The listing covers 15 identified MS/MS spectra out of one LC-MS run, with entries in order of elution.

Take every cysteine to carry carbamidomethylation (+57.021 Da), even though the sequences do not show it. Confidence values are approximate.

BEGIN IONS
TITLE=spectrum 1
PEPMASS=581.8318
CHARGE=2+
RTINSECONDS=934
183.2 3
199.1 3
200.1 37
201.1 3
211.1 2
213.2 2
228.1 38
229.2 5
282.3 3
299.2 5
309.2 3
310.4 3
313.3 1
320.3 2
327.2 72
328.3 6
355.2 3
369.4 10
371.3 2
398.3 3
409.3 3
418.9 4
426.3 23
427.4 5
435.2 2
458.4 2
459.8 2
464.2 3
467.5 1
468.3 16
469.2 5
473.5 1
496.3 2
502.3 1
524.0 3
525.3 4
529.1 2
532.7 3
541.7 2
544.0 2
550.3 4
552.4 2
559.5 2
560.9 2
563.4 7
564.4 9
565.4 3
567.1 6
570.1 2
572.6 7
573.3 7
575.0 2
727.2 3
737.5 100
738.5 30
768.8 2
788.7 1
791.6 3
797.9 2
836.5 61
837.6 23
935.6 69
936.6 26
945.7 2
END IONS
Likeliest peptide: NIVVPDAVHAK, firm
Intensity explained: 81% | Residues whose order the peaks leave open: N1-I2, P5-D6, A7-V8, H9-K11
Explained peaks: 355.2 y3 | 525.3 y5 | 737.5 y7 | 369.4 y7(2+) | 836.5 y8 | 418.9 y8(2+) | 935.6 y9 | 468.3 y9(2+) | 228.1 b2 | 327.2 b3 | 426.3 b4 | 211.1 b2-NH3 | 309.2 b3-H2O | 409.3 b4-NH3 | 200.1 a2 | 299.2 a3 | 398.3 a4 | 427.4 b4 iso1 | 738.5 y7 iso1 | 837.6 y8 iso1 | 936.6 y9 iso1

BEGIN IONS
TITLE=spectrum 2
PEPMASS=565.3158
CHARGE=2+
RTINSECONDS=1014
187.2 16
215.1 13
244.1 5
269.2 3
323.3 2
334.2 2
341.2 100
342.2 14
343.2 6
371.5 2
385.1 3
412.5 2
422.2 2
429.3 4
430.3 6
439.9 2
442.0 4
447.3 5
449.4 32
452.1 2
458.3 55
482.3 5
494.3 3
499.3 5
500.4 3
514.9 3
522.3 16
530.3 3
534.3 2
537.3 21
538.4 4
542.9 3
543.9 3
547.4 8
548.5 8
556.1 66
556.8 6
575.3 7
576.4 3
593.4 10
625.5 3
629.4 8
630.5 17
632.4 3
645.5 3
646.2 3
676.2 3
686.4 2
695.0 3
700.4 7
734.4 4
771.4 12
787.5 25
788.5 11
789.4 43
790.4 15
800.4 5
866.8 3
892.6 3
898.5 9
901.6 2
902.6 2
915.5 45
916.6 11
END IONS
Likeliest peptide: TLQSYPVPPK, firm
Intensity explained: 74% | Residues whose order the peaks leave open: T1-L2, P6-V7, P9-K10
Explained peaks: 244.1 y2 | 341.2 y3 | 537.3 y5 | 269.2 y5(2+) | 700.4 y6 | 787.5 y7 | 915.5 y8 | 458.3 y8(2+) | 215.1 b2 | 430.3 b4 | 593.4 b5 | 789.4 b7 | 323.3 y3-H2O | 898.5 y8-NH3 | 449.4 y8-H2O(2+) | 575.3 b5-H2O | 771.4 b7-H2O | 187.2 a2 | 556.1 p-H2O(2+) | 538.4 y5 iso1 | 788.5 y7 iso1 | 790.4 b7 iso1 | 916.6 y8 iso1

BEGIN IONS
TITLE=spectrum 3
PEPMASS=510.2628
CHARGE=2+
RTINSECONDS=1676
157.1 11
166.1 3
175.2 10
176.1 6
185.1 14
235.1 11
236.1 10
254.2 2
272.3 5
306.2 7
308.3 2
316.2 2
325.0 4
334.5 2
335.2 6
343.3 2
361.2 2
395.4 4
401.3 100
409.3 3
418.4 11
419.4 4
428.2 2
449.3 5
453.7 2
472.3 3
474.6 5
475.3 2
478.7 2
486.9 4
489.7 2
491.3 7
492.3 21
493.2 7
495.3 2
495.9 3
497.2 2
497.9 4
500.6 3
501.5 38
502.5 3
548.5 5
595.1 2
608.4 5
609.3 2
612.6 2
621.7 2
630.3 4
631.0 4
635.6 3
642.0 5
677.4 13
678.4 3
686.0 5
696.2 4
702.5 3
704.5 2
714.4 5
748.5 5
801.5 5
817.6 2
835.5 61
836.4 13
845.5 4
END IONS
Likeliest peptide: AISAEELMR, firm
Intensity explained: 62% | Residues whose order the peaks leave open: A1-I2, E6-L7
Explained peaks: 175.2 y1 | 306.2 y2 | 677.4 y5 | 748.5 y6 | 835.5 y7 | 418.4 y7(2+) | 185.1 b2 | 272.3 b3 | 343.3 b4 | 472.3 b5 | 714.4 b7 | 845.5 b8 | 401.3 y3-H2O | 254.2 b3-H2O | 157.1 y1-H2O or a2 | 501.5 p-H2O(2+) | 678.4 y5 iso1 | 836.4 y7 iso1

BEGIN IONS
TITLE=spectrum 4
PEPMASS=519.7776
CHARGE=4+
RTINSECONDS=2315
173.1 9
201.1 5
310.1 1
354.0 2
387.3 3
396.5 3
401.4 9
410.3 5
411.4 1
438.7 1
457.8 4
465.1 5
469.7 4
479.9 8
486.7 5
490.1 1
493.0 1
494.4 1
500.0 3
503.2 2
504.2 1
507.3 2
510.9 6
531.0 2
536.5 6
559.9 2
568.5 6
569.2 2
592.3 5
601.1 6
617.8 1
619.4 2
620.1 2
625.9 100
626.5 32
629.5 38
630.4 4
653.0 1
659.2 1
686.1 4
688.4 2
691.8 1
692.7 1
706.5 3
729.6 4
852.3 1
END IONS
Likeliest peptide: MRPYASLGEIGLENELRK, good
Intensity explained: 27% | Residues whose order the peaks leave open: M1-A5, G8-E9, G11-K18
Explained peaks: 479.9 y8(2+) | 536.5 y9(2+) | 629.5 y11(2+) | 686.1 y12(2+) | 729.6 y13(2+) | 706.5 b6 | 410.3 b7(2+) | 503.2 b9(2+) | 688.4 b6-H2O | 401.4 b7-H2O(2+) or y10(3+)

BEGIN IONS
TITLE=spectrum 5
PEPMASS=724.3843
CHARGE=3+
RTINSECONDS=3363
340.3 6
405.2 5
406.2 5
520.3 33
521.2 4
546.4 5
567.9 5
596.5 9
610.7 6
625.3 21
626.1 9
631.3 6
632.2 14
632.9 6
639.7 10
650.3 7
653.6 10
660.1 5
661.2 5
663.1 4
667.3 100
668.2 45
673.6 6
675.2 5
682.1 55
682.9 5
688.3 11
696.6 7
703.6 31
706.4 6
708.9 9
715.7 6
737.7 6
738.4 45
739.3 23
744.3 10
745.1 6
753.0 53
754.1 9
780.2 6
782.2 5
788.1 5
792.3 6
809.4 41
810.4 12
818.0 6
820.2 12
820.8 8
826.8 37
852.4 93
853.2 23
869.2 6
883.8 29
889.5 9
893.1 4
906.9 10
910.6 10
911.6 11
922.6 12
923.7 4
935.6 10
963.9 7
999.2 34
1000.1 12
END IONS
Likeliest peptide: RLLQGGAVDPELLAAFNCAR, firm
Intensity explained: 57% | Residues whose order the peaks leave open: R1-D9, P10-L12, C18-A19
Explained peaks: 406.2 y3 | 520.3 y4 | 667.3 y5 | 738.4 y6 | 809.4 y7 | 922.6 y8 | 631.3 y11(2+) | 910.6 b9 | 682.1 b13(2+) | 753.0 b15(2+) | 826.8 b16(2+) | 883.8 b17(2+) | 999.2 b19(2+) | 650.3 y5-NH3 | 625.3 b6 or b12(2+) | 708.9 b14-NH3(2+) or b14-H2O(2+) | 521.2 y4 iso1 | 668.2 y5 iso1 | 739.3 y6 iso1 | 810.4 y7 iso1 | 923.7 y8 iso1

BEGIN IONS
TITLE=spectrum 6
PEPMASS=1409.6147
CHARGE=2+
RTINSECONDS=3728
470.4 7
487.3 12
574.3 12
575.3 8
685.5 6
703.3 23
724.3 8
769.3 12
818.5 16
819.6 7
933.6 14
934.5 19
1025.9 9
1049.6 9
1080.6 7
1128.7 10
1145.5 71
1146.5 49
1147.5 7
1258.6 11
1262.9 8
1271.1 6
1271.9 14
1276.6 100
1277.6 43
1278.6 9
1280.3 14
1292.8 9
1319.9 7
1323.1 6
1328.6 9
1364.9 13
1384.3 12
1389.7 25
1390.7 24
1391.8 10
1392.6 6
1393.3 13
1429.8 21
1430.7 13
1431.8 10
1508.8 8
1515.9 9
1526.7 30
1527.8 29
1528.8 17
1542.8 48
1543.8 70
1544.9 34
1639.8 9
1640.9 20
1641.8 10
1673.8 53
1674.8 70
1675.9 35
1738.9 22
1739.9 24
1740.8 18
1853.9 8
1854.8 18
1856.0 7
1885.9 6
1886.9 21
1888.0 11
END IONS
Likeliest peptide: FLCCGMPVDVLHIMPDDDESPNEK, firm
Intensity explained: 58% | Residues whose order the peaks leave open: F1-M6, P7-V8, P15-D16, P21-K24
Explained peaks: 487.3 y4 | 574.3 y5 | 703.3 y6 | 818.5 y7 | 933.6 y8 | 1145.5 y10 | 1276.6 y11 | 1389.7 y12 | 1526.7 y13 | 1639.8 y14 | 1738.9 y15 | 1853.9 y16 | 1025.9 y18(2+) | 769.3 b6 | 1080.6 b9 | 1292.8 b11 | 1429.8 b12 | 1542.8 b13 | 1673.8 b14 | 1885.9 b16 | 470.4 y4-NH3 | 685.5 y6-H2O | 1258.6 y11-H2O | 1508.8 y13-H2O | 819.6 y7 iso1 | 1146.5 y10 iso1 | 1277.6 y11 iso1 | 1390.7 y12 iso1 | 1430.7 b12 iso1 | 1527.8 y13 iso1 | 1739.9 y15 iso1

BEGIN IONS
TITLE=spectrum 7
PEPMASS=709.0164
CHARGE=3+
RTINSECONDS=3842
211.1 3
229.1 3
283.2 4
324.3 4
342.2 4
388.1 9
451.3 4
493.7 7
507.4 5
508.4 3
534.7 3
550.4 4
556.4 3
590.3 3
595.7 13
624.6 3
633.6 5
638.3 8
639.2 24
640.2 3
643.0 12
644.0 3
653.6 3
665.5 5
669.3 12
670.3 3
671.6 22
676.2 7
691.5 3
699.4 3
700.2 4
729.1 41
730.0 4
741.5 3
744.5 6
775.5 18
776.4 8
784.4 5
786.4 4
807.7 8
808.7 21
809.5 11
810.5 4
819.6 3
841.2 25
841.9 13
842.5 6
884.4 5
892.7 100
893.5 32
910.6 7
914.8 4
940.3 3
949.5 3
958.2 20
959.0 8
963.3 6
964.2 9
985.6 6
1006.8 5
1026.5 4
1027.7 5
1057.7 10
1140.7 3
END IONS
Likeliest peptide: LPMPDDPLFNPIHMANFR, firm
Intensity explained: 53% | Residues whose order the peaks leave open: L1-P2, P4-D5, P7-F9, P11-I12, A15-R18
Explained peaks: 507.4 y4 | 638.3 y5 | 775.5 y6 | 388.1 y6(2+) | 985.6 y8 | 550.4 y9(2+) | 729.1 y12(2+) | 786.4 y13(2+) | 892.7 y15(2+) | 595.7 y15(3+) | 958.2 y16(2+) | 639.2 y16(3+) | 211.1 b2 | 342.2 b3 | 669.3 b6 | 1026.5 b9 | 1140.7 b10 | 744.5 b13(2+) | 324.3 b3-H2O | 671.6 y17(3+) or y11-H2O(2+) | 670.3 b6 iso1 | 776.4 y6 iso1

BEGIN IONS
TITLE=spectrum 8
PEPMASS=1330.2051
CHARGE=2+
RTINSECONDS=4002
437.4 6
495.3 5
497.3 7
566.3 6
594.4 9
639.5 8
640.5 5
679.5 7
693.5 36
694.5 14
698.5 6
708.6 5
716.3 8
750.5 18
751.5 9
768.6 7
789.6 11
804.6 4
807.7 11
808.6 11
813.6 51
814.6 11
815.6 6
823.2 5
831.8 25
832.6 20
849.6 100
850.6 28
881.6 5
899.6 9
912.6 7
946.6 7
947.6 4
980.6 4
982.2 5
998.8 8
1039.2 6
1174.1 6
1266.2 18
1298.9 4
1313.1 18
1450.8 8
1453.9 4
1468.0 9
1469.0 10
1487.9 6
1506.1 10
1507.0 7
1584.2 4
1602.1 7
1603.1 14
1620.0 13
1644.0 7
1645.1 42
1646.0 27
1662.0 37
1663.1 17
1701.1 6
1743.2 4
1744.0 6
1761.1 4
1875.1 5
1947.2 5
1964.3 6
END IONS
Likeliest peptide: EALQAALAMVPPGFEVADVPRPPQR, good
Intensity explained: 45% | Residues whose order the peaks leave open: A2-L7, G13-D18, V19-R21, P22-R25
Explained peaks: 497.3 y4 | 849.6 y7 | 1468.0 y13 | 1662.0 y15 | 831.8 y15(2+) | 1761.1 y16 | 982.2 y18(2+) | 1266.2 y24(2+) | 768.6 b8 | 899.6 b9 | 998.8 b10 | 1450.8 y13-NH3 | 1644.0 y15-H2O | 1743.2 y16-H2O | 1744.0 y16-NH3 | 1875.1 y17-NH3 | 495.3 b5-H2O | 566.3 b6-H2O | 679.5 b7-H2O | 881.6 b9-H2O | 980.6 b10-H2O | 750.5 y6 or b8-H2O | 850.6 y7 iso1 | 1469.0 y13 iso1 | 1663.1 y15 iso1

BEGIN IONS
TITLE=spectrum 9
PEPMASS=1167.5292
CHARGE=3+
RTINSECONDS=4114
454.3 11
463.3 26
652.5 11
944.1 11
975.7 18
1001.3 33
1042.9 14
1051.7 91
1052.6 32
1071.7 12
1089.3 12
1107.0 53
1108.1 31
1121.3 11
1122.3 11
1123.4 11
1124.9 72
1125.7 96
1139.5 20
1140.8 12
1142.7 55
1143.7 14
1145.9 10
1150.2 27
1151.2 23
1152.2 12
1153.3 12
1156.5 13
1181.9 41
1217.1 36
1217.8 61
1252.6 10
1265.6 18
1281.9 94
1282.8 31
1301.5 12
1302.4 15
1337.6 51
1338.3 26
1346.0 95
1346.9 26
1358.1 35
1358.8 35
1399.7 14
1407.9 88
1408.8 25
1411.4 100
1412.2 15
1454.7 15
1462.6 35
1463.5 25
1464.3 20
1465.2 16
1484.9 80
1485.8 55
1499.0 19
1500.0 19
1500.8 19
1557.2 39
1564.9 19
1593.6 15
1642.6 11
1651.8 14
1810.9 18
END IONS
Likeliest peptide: LSDGCFMQEALFTNSSESEEDVVPPWRVDR, good
Intensity explained: 39% | Residues whose order the peaks leave open: L1-D3, S15-V23, P24-R30
Explained peaks: 463.3 y7(2+) | 944.1 y16(2+) | 1001.3 y17(2+) | 1051.7 y18(2+) | 1124.9 y19(2+) | 1181.9 y20(2+) | 1217.1 y21(2+) | 1281.9 y22(2+) | 1346.0 y23(2+) | 1411.4 y24(2+) | 1484.9 y25(2+) | 1564.9 y26(2+) | 1593.6 y27(2+) | 1139.5 b10 | 1252.6 b11 | 1399.7 b12 | 1500.8 b13

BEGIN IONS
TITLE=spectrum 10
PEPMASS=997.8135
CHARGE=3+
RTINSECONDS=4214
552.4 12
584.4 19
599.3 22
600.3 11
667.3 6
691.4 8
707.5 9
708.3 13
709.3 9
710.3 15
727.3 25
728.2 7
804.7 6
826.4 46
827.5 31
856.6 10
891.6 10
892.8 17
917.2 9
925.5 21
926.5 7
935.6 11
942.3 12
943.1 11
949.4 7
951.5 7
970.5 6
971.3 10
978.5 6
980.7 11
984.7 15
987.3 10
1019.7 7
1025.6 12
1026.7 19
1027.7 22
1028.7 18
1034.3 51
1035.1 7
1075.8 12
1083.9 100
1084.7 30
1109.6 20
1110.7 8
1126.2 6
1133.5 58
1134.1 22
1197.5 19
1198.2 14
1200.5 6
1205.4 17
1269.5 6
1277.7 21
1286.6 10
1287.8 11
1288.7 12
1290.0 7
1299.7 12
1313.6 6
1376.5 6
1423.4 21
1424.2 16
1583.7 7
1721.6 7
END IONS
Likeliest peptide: HAYLVPAQELQCEDEVLAVVQCYEK, good
Intensity explained: 51% | Residues whose order the peaks leave open: H1-V5, P6-L10, Q11-E15, L17-A18, C22-E24
Explained peaks: 599.3 y4 | 727.3 y5 | 826.4 y6 | 925.5 y7 | 1109.6 y9 | 935.6 y15(2+) | 584.4 b5 | 892.8 b15(2+) | 942.3 b16(2+) | 1034.3 b18(2+) | 1083.9 b19(2+) | 1133.5 b20(2+) | 1197.5 b21(2+) | 1423.4 b24(2+) | 710.3 y5-NH3 | 978.5 y8-H2O | 600.3 y4 iso1 | 728.2 y5 iso1 | 827.5 y6 iso1 | 1110.7 y9 iso1

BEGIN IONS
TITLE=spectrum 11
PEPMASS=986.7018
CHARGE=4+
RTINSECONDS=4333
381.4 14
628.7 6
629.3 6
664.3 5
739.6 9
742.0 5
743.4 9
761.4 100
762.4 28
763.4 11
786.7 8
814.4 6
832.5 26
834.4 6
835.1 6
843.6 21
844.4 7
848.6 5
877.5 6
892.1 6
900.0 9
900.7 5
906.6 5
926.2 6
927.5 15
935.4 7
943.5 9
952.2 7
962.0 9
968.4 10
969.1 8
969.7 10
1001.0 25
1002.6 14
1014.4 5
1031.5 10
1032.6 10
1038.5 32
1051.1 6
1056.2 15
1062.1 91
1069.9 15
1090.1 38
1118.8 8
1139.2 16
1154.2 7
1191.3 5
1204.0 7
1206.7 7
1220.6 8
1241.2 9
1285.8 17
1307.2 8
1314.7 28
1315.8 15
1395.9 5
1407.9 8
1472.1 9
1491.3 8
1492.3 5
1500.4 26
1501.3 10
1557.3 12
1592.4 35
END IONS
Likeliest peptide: FHDLVSNSMPWPPGTAPVSCEEMMLQGLAPGTCGGGR, good
Intensity explained: 40% | Residues whose order the peaks leave open: F1-M9, P10-W11, P12-M23, M24-L25, G31-R37
Explained peaks: 664.3 y7 | 761.4 y8 | 381.4 y8(2+) | 832.5 y9 | 1002.6 y11 | 1031.5 b9 | 1314.7 b11 | 1285.8 b23(2+) | 1407.9 b25(2+) | 1472.1 b26(2+) | 1500.4 b27(2+) | 1592.4 b29(2+) | 743.4 y8-H2O | 814.4 y9-H2O | 927.5 y10-H2O | 1014.4 b9-NH3 | 1491.3 b27-H2O(2+) | 762.4 y8 iso1

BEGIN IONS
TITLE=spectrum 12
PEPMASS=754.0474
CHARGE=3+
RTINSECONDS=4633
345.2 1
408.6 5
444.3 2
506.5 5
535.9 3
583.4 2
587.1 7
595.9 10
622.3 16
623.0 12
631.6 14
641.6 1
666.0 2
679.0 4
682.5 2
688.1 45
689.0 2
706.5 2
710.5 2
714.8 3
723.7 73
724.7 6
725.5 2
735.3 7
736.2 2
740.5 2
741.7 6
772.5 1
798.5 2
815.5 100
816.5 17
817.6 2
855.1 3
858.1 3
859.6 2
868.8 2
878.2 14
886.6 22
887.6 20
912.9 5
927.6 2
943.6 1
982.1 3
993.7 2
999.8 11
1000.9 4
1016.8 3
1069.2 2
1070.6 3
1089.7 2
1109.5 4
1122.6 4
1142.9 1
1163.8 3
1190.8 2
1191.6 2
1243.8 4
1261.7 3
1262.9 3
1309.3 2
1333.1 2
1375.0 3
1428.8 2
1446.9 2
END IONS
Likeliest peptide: TPAEEVIADYTALAPLVDDEK, good
Intensity explained: 72% | Residues whose order the peaks leave open: T1-Y10, P15-V17, D18-K21
Explained peaks: 506.5 y4 | 815.5 y7 | 408.6 y7(2+) | 886.6 y8 | 999.8 y9 | 1070.6 y10 | 535.9 y10(2+) | 1089.7 b10 | 1190.8 b11 | 595.9 b11(2+) | 1261.7 b12 | 631.6 b12(2+) | 688.1 b13(2+) | 723.7 b14(2+) | 878.2 b17(2+) | 858.1 y16-H2O(2+) | 1243.8 b12-H2O | 622.3 b12-H2O(2+) | 679.0 b13-H2O(2+) | 816.5 y7 iso1 | 1000.9 y9 iso1

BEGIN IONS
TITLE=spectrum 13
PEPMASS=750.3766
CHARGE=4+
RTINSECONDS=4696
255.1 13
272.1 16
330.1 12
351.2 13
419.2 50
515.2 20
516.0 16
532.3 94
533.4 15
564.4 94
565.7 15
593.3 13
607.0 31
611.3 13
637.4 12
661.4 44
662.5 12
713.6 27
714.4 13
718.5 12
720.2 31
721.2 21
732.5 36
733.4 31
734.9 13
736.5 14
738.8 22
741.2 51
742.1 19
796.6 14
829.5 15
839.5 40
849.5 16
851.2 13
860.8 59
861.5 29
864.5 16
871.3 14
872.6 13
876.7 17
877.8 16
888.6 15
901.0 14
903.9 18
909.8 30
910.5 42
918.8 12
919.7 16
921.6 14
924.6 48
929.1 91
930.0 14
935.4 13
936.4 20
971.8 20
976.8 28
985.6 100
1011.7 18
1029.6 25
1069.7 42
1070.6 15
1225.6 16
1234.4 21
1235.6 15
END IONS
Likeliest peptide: VSAESYVDYLQNSDRELPALSEIFPR, firm
Intensity explained: 42% | Residues whose order the peaks leave open: V1-Y6, V7-D8, Y9-L10, N12-R15, P18-A19, L20-S21, P25-R26
Explained peaks: 272.1 y2 | 419.2 y3 | 532.3 y4 | 661.4 y5 | 861.5 y7 | 1029.6 y9 | 872.6 y15(2+) | 936.4 y16(2+) | 637.4 b6 | 851.2 b8 | 564.4 b10(2+) | 864.5 b15(2+) | 929.1 b16(2+) | 985.6 b17(2+) | 1069.7 b19(2+) | 1234.4 b22(2+) | 533.4 y4 iso1 | 662.5 y5 iso1

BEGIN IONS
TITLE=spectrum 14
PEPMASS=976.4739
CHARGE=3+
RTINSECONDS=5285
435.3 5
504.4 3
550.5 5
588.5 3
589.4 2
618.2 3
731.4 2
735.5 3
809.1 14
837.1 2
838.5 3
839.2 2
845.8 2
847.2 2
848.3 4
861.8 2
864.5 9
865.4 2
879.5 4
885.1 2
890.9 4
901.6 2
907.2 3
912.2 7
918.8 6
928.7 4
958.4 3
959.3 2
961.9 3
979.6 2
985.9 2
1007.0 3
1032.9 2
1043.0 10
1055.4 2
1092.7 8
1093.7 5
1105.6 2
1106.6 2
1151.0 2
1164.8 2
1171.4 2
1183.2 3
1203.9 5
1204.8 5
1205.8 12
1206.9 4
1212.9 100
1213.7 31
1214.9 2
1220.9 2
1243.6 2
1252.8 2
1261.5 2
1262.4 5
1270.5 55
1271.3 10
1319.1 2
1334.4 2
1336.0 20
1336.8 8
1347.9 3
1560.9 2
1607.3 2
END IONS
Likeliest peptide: SGIMDPNENFFGYHILIDEFTAQIR, firm
Intensity explained: 64% | Residues whose order the peaks leave open: S1-I3, P6-E8, G12-I15, T21-R25
Explained peaks: 588.5 y5 | 735.5 y6 | 864.5 y7 | 979.6 y8 | 1092.7 y9 | 1205.8 y10 | 912.2 y15(2+) | 985.9 y16(2+) | 1043.0 y17(2+) | 1212.9 y20(2+) | 809.1 y20(3+) | 1270.5 y21(2+) | 1336.0 y22(2+) | 504.4 b5 | 958.4 b9 | 1105.6 b10 | 1252.8 b11 | 918.8 b16(2+) | 1032.9 b18(2+) | 865.4 y7 iso1 | 959.3 b9 iso1 | 1093.7 y9 iso1 | 1106.6 b10 iso1 | 1206.9 y10 iso1

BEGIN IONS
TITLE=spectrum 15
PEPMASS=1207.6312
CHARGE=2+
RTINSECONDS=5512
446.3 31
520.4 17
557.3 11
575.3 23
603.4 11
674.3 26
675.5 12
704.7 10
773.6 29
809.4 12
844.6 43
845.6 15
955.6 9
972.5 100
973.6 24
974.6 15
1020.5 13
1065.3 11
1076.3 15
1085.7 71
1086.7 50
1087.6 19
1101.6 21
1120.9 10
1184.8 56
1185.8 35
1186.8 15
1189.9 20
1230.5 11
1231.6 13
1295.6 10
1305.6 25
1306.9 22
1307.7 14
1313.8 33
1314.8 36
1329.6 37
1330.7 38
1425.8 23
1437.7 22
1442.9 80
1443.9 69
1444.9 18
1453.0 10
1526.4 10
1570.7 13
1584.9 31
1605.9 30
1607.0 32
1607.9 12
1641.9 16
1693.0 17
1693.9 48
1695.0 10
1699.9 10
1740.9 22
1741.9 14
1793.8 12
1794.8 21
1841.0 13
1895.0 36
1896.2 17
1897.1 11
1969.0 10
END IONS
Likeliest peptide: KLYDTTSYEEVIQAVVESIAR, firm
Intensity explained: 68% | Residues whose order the peaks leave open: K1-D4, I12-Q13, S18-R21
Explained peaks: 446.3 y4 | 575.3 y5 | 674.3 y6 | 773.6 y7 | 844.6 y8 | 1085.7 y10 | 1184.8 y11 | 1313.8 y12 | 1442.9 y13 | 1605.9 y14 | 1693.0 y15 | 1793.8 y16 | 1895.0 y17 | 520.4 b4 | 809.4 b7 | 1101.6 b9 | 1230.5 b10 | 1329.6 b11 | 1570.7 b13 | 1641.9 b14 | 1740.9 b15 | 1969.0 b17 | 557.3 y5-H2O | 603.4 b5-H2O | 955.6 y9-NH3 or b8-NH3 | 972.5 y9 or b8 | 1425.8 y13-NH3 or b12-NH3 | 845.6 y8 iso1 | 1086.7 y10 iso1 | 1185.8 y11 iso1 | 1330.7 b11 iso1 | 1443.9 y13 iso1 | 1607.0 y14 iso1 | 1741.9 b15 iso1 | 1896.2 y17 iso1

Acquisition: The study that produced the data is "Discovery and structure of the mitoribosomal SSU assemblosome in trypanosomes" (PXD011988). The sample analysed here came from Trypanosoma brucei brucei TREU927. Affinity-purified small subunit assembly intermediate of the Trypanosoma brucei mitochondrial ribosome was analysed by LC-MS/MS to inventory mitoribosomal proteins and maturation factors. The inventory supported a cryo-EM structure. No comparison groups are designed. Sample conditions: strain: TREU927; material: affinity-purified mitoribosomal small subunit assembly intermediate. The digest was prepared with trypsin. Instrument of acquisition: LTQ Orbitrap Elite. MS2 resolution: low (0.5 m/z tolerance).